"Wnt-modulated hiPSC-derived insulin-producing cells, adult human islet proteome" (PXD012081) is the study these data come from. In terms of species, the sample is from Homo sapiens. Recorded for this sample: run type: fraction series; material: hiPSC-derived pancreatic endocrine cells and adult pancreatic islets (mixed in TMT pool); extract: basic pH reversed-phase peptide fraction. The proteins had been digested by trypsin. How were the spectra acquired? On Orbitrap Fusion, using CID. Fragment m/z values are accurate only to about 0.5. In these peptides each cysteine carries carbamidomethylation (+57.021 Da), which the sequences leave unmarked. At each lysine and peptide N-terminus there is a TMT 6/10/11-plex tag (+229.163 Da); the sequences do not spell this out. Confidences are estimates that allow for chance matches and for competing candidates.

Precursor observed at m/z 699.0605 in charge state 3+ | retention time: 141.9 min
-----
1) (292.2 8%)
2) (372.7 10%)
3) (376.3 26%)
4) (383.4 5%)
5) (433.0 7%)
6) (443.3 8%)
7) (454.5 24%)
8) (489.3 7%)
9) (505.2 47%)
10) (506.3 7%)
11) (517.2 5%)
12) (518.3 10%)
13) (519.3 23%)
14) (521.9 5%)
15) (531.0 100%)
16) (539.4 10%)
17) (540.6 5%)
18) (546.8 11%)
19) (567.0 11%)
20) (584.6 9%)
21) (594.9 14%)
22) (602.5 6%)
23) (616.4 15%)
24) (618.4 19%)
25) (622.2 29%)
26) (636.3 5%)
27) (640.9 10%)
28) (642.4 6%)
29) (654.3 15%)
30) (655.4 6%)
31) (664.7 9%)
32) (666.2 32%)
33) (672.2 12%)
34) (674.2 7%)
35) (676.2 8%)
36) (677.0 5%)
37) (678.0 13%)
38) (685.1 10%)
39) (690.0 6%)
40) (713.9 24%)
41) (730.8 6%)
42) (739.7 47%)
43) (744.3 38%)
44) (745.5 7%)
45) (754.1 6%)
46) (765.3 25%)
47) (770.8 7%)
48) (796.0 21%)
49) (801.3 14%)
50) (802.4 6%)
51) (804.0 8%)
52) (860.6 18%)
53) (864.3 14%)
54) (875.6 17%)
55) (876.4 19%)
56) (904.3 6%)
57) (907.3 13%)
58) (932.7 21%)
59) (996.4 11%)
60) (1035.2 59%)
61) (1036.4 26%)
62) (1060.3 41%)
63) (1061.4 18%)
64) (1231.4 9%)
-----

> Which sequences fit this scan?
AAFPQYQPVVM[Oxidation]LEK
Est. probability: 99%
Next best: none

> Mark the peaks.
376.3 [y1], 383.4 [y4^2], 433.0 [y5^2], 505.2 [y2], 506.3 [y2 13C], 518.3 [b7^2], 519.3 [b3], 521.9 [y7-H2O^2], 531.0 [y7^2], 567.0 [b8^2], 594.9 [y8^2], 616.4 [b9^2 or b4], 618.4 [y3], 666.2 [b10^2], 676.2 [y9^2], 739.7 [b11^2], 744.3 [b5], 745.5 [b5 13C], 765.3 [y4], 796.0 [b12^2], 860.6 [b13^2], 864.3 [y5], 907.3 [b6], 1035.2 [b7], 1036.4 [b7 13C], 1060.3 [y7], 1061.4 [y7 13C], 1231.4 [b9]

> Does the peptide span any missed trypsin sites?
No, none.